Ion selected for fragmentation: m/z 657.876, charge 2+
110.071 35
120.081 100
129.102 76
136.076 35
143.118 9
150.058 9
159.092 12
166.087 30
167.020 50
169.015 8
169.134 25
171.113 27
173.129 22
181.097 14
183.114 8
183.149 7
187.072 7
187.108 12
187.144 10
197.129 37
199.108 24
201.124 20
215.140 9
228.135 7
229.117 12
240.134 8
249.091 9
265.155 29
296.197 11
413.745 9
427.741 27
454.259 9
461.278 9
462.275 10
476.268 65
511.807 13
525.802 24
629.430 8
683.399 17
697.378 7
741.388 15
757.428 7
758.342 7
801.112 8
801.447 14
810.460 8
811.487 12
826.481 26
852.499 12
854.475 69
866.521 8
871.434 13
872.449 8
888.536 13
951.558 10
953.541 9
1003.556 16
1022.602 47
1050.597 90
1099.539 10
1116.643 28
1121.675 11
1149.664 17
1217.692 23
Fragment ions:
* 166.087 = y1 +F
* 265.155 = y2 +V
* 461.278 = y4 +PV
* 888.536 = y8
* 1003.556 = y9 +D
* 1116.643 = y10 +L
* 1217.692 = y11 +T
* 199.108 = b2 +PT
* 741.388 = b7
* 854.475 = b8 +I
* 427.741 = b8^2+
* 476.268 = b9^2+ +P
* 1050.597 = b10 +V
* 525.802 = b10^2+
* 1149.664 = b11 +V
* 181.097 = b2-H2O
* 171.113 = a2
* 826.481 = a8
* 1022.602 = a10
* 1121.675 = a11
* 169.134 = int PV-CO
* 187.144 = int TL-CO
* 197.129 = int PV
* 201.124 = int LD-CO
* 215.140 = int TL
* 229.117 = int LD
* 296.197 = int PVV
* 120.081 = imm F
Match: PTLDGRTIPVVF
Probability: 99%
Mods: none
Molecular formula: C61H99N15O17
Intensity explained: 62%
Protein match: DnaJ homolog subfamily B member 1 (DNAJB1, P25685)
Protein positions: 274-285
Order taken from the database: G5-T7

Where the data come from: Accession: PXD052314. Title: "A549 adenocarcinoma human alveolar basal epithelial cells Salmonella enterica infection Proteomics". Species in the dataset: Escherichia coli and Homo sapiens. Conditions of this sample: strain: A549; material: cells. The peptides were not produced by a protease digestion step. Precursors were fragmented using HCD; instrument: Orbitrap Exploris 480.